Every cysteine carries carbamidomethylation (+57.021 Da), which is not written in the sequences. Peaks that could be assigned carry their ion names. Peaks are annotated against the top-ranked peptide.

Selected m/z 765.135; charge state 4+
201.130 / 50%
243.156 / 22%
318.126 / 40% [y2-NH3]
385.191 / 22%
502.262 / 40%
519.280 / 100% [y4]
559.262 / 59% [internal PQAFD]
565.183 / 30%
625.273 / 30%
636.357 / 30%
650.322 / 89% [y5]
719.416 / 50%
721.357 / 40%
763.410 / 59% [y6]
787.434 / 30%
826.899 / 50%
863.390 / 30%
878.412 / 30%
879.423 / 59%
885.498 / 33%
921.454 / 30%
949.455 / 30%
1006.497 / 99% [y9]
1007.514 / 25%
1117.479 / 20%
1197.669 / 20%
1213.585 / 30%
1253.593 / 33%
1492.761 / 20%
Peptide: LPQAFDFCHLAHLTPGFVGADLMALCR 0.60 or other 0.40

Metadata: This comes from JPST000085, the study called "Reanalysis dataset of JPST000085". The biological source of the sample is Homo sapiens. Deep single-shot proteome profiling of a human induced pluripotent stem cell line using a two-meter monolithic silica C18 capillary column without prefractionation. There are no experimental groups; runs appear to be repeated analyses of three samples. Experimental condition: strain: 585A1 induced pluripotent stem cell line; material: cells. Proteins were cut into peptides with trypsin. Measured on TripleTOF 5600.